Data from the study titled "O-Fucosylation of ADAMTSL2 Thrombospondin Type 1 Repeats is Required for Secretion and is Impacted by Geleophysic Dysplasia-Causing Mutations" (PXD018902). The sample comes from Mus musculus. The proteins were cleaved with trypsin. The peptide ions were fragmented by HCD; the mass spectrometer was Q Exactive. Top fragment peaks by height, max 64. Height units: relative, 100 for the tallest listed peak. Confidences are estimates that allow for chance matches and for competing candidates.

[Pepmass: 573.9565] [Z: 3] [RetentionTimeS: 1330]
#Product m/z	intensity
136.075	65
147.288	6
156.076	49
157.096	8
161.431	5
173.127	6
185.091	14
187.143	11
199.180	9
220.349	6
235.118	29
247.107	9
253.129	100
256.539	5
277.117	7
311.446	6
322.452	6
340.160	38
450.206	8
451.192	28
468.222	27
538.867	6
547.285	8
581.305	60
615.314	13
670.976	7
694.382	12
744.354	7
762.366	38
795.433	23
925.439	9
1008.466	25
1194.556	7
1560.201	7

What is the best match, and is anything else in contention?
{"SPSITFEYTLLQSPH": "99%"}

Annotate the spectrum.
253.129: y2+; 136.075: Imm-Y; 581.305: y5+; 156.076: y1+; 762.366: b7+; 340.160: y3+; 235.118: y2-H2O+; 451.192: y4-NH3+; 468.222: y4+; 1008.466: b9-H2O+; 795.433: y7+; 185.091: b2+; 615.314: b6-H2O+; 694.382: y6+; 157.096: a2+; 450.206: y4-H2O+; 277.117: internal FE; 744.354: b7-H2O+

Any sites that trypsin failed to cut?
Zero missed sites.

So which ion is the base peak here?
The peak at m/z 253.129 comes from y2+, that is, the last 2 residues (PH), charge 1+.

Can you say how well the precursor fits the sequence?
Calculated m/z: 573.9578; error: -2.3 ppm.